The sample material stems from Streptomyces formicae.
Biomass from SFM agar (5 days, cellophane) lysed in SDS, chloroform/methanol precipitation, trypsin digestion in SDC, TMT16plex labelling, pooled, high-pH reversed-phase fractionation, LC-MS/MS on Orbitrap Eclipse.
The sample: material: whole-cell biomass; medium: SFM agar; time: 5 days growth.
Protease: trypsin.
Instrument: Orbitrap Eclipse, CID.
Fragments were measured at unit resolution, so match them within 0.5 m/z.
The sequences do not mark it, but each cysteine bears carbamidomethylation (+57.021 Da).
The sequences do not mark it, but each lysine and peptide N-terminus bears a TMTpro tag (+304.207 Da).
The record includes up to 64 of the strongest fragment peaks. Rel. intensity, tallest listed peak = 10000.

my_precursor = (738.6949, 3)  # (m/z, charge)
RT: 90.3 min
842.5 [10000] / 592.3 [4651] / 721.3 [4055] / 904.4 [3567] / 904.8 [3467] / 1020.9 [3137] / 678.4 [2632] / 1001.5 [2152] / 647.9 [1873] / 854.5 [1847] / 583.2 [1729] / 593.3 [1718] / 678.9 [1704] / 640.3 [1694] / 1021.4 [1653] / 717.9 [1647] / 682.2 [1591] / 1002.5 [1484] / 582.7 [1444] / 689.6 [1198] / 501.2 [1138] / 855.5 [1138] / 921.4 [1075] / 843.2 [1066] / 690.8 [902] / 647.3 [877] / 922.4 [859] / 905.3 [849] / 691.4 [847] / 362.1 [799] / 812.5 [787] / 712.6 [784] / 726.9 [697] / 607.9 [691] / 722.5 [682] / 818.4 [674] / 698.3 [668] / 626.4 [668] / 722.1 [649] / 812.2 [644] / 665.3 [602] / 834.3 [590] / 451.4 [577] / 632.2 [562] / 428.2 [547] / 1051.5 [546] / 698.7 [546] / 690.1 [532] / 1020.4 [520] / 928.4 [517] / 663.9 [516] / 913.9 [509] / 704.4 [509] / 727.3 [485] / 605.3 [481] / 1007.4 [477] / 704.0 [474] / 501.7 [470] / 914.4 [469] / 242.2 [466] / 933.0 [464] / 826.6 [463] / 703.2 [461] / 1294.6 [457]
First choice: SYALDFYESLEGM[+15.9949]NVR
Confidence: strong
Modifications: oxidation on M13 | Elemental formula: C92[13C]7H149N21[15N]2O32S | Precursor error: -0.3 ppm | Share of listed intensity explained: 42% | Cleavages seen: 10 of 15 | Protein match: Putative large secreted protein (KY5_1825, A0A291Q5T2) | Neutral mass: 2213.063 Da
Assignments:
- 501.2: b6²⁺
- 582.7: b7²⁺
- 592.3: y5
- 593.3: y5 M+1
- 626.4: b3
- 647.3: b8²⁺
- 703.2: y6-H2O
- 721.3: y6
- 722.1: y6 M+1
- 834.3: y7
- 854.5: b5
- 855.5: b5 M+1
- 904.4: y8-NH3
- 904.8: b13-H2O²⁺
- 913.9: b13²⁺
- 921.4: y8
- 1001.5: b6
- 1002.5: b6 M+1
- 1020.9: b15²⁺